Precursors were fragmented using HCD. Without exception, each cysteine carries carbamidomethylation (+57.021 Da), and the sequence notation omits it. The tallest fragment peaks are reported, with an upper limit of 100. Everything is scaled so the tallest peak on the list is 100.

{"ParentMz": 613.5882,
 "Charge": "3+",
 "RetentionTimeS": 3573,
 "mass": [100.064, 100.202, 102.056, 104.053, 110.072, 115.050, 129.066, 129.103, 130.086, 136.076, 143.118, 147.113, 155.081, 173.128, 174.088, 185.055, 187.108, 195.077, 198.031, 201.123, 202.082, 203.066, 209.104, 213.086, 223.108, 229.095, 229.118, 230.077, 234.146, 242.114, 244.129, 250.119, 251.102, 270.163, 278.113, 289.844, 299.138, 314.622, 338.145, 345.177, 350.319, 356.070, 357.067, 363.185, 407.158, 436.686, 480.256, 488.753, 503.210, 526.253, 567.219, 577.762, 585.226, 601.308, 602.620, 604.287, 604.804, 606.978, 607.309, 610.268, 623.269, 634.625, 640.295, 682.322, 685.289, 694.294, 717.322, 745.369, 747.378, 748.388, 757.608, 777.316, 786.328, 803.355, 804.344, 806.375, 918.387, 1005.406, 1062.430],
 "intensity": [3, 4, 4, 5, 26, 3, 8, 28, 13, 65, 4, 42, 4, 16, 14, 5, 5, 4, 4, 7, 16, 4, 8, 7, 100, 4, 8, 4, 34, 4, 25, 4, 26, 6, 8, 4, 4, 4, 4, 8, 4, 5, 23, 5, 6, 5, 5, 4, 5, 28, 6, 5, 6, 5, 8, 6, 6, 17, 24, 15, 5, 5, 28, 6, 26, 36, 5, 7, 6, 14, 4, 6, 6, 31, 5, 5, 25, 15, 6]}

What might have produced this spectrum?
SYNSPGGGGGSDYNYESK
Certainty: firm, 99%

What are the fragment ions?
147.11: y1 +K, 234.15: y2 +S, 363.19: y3 +E, 526.25: y4 +Y, 640.30: y5 +N, 803.36: y6 +Y, 918.39: y7 +D, 1005.41: y8 +S, 503.21: y8²⁺, 1062.43: y9 +G, 694.29: y14²⁺, 251.10: b2 +SY, 777.32: b9, 129.10: y1-H2O, 130.09: y1-NH3, 345.18: y3-H2O, 623.27: y5-NH3, 786.33: y6-NH3, 685.29: y14-H2O²⁺, 223.11: a2, 115.05: internal-GG, 155.08: internal-PG, 174.09: internal-NS-CO, 185.06: internal-SD-H2O, 202.08: internal-NS, 203.07: internal-SD, 229.10: internal-GGGG, 242.11: internal-SPG, 250.12: internal-YN-CO, 278.11: internal-YN, 407.16: internal-NYE, 102.06: immonium E, 136.08: immonium Y

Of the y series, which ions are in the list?
y1, y2, y3, y4, y5, y6, y7, y8, y9 and y14.

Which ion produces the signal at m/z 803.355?
The peak at m/z 803.355 comes from y6, that is, the last 6 residues (YNYESK), charge 1+.